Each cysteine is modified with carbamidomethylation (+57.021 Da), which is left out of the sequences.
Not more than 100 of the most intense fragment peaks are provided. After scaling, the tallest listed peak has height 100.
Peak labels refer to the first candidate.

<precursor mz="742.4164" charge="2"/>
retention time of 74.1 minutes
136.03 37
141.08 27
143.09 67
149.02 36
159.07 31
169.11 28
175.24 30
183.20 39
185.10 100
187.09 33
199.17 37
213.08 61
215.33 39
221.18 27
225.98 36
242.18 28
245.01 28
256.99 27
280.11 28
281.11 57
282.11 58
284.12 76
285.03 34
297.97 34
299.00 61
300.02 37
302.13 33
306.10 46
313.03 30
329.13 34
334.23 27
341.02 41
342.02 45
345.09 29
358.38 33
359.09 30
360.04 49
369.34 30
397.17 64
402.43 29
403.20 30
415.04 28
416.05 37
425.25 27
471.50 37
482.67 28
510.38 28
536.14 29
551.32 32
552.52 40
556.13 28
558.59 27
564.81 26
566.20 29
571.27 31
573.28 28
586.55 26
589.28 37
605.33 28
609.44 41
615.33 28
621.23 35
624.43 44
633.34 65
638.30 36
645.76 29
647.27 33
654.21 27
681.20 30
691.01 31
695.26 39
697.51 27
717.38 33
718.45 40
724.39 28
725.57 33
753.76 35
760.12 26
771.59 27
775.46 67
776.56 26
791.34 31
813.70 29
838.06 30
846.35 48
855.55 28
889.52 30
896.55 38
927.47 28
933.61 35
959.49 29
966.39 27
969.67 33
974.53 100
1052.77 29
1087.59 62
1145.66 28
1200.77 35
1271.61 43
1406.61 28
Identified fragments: 403.20 [y(3) +AFR(+10)], 589.28 [y(5) +AD], 775.46 [y(6) +W], 846.35 [y(7) +A], 974.53 [y(8) +Q], 1087.59 [y(9) +I], 1200.77 [y(10) +L], 1271.61 [y(11) +A], 213.08 [b(2) +VL], 284.12 [b(3) +A], 397.17 [b(4) +L], 510.38 [b(5) +I], 638.30 [b(6) +Q], 966.39 [b(9) +AWA], 185.10 [y(1) or a(2)], 159.07 [Imm-W], 776.56 [y(6) 13C]
Interpretation: VLALIQAWADAFR(+10)
Confidence: confident
Chemical formula: C64[13C]6H108N14[15N]4O17
Calculated monoisotopic mass: 1482.8223 Da
Explained intensity: 24%
Bonds covered: 9 of 12
Species: Homo sapiens
Observed mass: 1482.818 Da
Residues the ladder does not order: V1-L2, A11-R13

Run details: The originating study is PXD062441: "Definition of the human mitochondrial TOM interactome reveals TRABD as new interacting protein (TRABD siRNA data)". Organism of origin: Homo sapiens. Experimental condition: strain: HEK293 Flp-In T-REx; material: whole cell lysate; medium: SILAC DMEM high glucose with 10% dialyzed FBS; time: 72 h after siRNA transfection; silac mix: TRABD siRNA versus non-targeting siRNA. Digestion was done with trypsin. Peptides were fragmented with HCD and the spectra were recorded on Orbitrap Ascend. Low-resolution MS/MS; allow 0.5 m/z on fragment masses.